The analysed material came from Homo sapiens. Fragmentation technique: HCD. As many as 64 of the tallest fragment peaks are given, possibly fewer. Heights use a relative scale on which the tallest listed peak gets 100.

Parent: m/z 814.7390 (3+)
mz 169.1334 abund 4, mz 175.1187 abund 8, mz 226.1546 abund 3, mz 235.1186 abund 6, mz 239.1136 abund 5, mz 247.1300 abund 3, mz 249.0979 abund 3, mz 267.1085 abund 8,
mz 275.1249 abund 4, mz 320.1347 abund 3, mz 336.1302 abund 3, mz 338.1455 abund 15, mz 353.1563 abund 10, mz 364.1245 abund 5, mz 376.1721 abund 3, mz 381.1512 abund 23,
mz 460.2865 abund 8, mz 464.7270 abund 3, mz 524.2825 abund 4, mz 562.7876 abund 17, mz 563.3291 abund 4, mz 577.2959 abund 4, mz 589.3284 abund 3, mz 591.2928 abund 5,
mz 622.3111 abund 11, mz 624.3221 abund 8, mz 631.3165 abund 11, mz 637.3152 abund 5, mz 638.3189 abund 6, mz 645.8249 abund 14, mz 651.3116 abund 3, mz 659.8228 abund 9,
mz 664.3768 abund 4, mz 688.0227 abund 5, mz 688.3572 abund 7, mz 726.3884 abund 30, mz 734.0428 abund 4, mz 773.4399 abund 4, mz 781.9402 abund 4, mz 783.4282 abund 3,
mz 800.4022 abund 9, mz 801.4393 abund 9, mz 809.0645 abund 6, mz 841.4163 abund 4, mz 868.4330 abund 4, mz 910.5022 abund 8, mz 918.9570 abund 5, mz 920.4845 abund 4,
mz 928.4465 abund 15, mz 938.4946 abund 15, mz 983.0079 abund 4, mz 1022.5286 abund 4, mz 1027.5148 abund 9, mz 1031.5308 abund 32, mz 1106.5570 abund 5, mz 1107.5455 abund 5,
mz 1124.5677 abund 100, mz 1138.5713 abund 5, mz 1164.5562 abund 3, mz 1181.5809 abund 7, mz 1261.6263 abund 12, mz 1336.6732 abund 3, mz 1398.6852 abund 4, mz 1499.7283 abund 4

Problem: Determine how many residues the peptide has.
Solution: 21 amino acid residues.

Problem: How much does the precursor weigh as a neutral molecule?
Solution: The value is 2441.195 Da, the product of (m/z − 1.00728) and 3.

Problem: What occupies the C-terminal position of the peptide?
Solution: R (arginine).

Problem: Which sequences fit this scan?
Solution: {"[+43.0058]-AEHPKTHVTHHPVSDHEATLR": "confident"}

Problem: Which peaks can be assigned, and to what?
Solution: 175.1187 y1, 226.1546 internal PK, 235.1186 internal HP, 239.1136 internal TH, 247.1300 internal HH-CO, 249.0979 internal EH-H2O, 267.1085 internal EH, 275.1249 internal HH, 320.1347 internal HEA-H2O, 338.1455 internal HEA, 353.1563 a3, 376.1721 internal THH, 381.1512 b3, 460.2865 y4, 464.7270 y8^2, 562.7876 y10^2, 563.3291 internal PKTHV, 589.3284 y5, 591.2928 b10^2, 622.3111 y11-H2O^2, 631.3165 y11^2, 651.3116 b11-NH3^2, 659.8228 b11^2, 664.3768 internal PKTHVT, 688.0227 y18^3, 688.3572 y18^3 isotope, 726.3884 y6, 809.0645 p-NH3^3, 841.4163 y7, 868.4330 y15^2, 918.9570 y16^2, 928.4465 y8, 983.0079 y17^2, 1022.5286 y18-H2O^2, 1027.5148 y9, 1031.5308 y18^2, 1106.5570 y10-H2O, 1107.5455 y10-NH3, 1124.5677 y10, 1164.5562 b10-NH3, 1181.5809 b10, 1261.6263 y11, 1398.6852 y12, 1499.7283 y13